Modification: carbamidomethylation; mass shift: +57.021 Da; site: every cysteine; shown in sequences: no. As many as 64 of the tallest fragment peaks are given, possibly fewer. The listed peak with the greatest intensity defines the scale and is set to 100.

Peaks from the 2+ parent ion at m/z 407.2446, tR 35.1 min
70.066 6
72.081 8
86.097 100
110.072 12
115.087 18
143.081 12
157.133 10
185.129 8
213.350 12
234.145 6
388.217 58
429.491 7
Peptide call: AALAVPGSK
Confidence: fairly high
Alternative assignments: nothing close
Elemental formula: C36H64N10O11 | Precursor mass error: -1.2 ppm | Backbone bonds with an ion: 3 of 8 | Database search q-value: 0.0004 | Residues the ladder does not order: L3-V5, P6-G7, S8-K9
Ions assigned:
ion	m/z
immonium P	70.066
immonium V	72.081
immonium L/I	86.097
a(2)	115.087
b(2)	143.081
int(AL-CO)	157.133
int(AL)	185.129
y(2)	234.145
y(4)	388.217

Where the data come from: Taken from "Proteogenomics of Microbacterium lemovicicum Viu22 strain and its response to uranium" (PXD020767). Source species: Microbacterium sp. LEw-1055. Recorded for this sample: strain: Viu22. The sample was digested using trypsin. MS used: Q Exactive HF.